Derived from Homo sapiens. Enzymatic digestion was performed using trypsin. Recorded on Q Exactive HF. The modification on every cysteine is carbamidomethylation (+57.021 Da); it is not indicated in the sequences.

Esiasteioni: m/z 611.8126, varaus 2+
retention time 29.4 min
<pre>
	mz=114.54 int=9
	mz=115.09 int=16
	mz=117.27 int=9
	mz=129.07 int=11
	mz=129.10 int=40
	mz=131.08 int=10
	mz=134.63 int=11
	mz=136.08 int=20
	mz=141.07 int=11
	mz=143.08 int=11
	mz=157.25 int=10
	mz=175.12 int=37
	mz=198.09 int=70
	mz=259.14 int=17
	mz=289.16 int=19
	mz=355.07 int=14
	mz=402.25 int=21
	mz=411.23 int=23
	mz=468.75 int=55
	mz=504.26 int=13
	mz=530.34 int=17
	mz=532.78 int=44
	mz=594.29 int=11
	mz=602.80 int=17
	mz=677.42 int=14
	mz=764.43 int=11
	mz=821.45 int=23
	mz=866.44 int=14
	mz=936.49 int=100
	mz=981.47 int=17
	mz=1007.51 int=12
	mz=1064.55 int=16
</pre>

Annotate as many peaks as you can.
y1 +R (175.12), y2 +N (289.16), y3 +L (402.25), y4 +K (530.34), y5 +F (677.42), y6 +S (764.43), y7 +G (821.45), y7^2+ (411.23), y8 +N[Deamidated] (936.49), y8^2+ (468.75), y9 +A (1007.51), y9^2+ (504.26), y10 +G (1064.55), y10^2+ (532.78), b2-H2O (141.07), b3-H2O (198.09), a2 (131.08), precursor-H2O^2+ (602.80), int GA (129.07)

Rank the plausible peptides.
GTGAN[Deamidated]GSFKLNR 99%

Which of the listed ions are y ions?
y1, y2, y3, y4, y5, y6, y7, y8, y9 and y10.

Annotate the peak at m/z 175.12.
The peak at m/z 175.12 is the ion y1, which here means the last residue (R), charge 1+.